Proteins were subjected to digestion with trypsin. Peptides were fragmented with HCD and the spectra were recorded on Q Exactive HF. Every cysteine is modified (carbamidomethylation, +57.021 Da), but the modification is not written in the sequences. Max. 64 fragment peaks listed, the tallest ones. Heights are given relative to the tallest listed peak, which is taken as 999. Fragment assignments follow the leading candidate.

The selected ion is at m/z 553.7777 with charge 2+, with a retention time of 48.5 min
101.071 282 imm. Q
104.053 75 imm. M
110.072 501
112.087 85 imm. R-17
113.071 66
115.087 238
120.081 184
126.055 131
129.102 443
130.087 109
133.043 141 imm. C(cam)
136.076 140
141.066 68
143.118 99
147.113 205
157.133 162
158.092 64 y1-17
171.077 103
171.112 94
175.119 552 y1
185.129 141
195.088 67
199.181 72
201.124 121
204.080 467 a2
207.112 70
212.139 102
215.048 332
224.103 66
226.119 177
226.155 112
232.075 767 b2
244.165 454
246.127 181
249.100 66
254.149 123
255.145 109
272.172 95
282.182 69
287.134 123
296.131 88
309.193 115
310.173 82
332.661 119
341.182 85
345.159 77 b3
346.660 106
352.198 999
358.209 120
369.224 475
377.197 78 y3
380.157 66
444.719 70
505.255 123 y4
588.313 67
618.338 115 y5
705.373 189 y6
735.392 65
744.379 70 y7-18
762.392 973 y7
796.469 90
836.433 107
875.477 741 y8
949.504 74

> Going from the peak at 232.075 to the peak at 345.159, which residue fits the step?
For a gap of 113.084, the match is leucine or isoleucine (L/I), with residue mass 113.084.

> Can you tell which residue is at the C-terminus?
R, that is, arginine.

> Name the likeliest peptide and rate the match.
ACLGSLQAMR (prob. 99%)

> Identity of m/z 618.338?
Peak at m/z 618.338, assigned y5: the last 5 residues (LQAMR), charge 1+.

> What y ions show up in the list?
y1, y3, y4, y5, y6, y7 and y8.